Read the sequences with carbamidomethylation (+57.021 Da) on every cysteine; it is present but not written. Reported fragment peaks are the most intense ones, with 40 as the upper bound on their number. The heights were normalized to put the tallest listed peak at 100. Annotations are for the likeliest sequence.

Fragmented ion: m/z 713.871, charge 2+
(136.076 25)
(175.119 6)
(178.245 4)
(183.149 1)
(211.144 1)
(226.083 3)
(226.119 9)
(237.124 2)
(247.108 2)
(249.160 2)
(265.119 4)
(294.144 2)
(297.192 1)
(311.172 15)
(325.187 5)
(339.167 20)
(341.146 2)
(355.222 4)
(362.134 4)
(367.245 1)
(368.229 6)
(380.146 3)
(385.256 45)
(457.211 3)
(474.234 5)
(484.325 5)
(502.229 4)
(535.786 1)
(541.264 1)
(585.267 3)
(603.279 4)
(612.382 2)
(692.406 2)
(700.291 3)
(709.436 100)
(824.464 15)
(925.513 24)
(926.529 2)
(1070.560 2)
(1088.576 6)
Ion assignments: y1 +R = 175.119, y3 +PI = 385.256, y4 +V = 484.325, y5 +Q = 612.382, y6 +P = 709.436, y6^2+ = 355.222, y7 +D = 824.464, y8 +T = 925.513, y9 +Y = 1088.576, b2 +[Gln->pyro-Glu]-QN = 226.083, b3 +L = 339.167, b4 +Y = 502.229, b5 +T = 603.279, y3-H2O = 367.245, y3-NH3 = 368.229, y6-NH3 = 692.406, y9-H2O = 1070.560, y9-H2O^2+ = 535.786, b5-H2O = 585.267, b6-H2O = 700.291, a3 = 311.172, a4 = 474.234, int(PI-CO) = 183.149, int(PI) = 211.144, int(PQ) = 226.119, int(YT-CO) = 237.124, int(YT-H2O) = 247.108, int(YT) = 265.119, int(PQV) = 325.187, int(DPQ) = 341.146, int(YTD-H2O) = 362.134, int(YTD) = 380.146, imm Y = 136.076
Matches:
- [Gln->pyro-Glu]-QNLYTDPQVPIR | 99%
Modifications: cyclisation to pyroglutamate on the N-terminus | Chemical formula: C64H99N17O20 | Monoisotopic mass: 1425.7252 Da | Cleavages seen: 9 of 11 | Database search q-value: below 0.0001 | Measured neutral mass: 1425.727 Da

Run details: The sample derives from Moorella thermoacetica ATCC 39073. The sample: strain: ATCC 39073. Digestion enzyme: trypsin. The mass spectrometer used was Orbitrap Fusion Lumos, with HCD as the fragmentation method.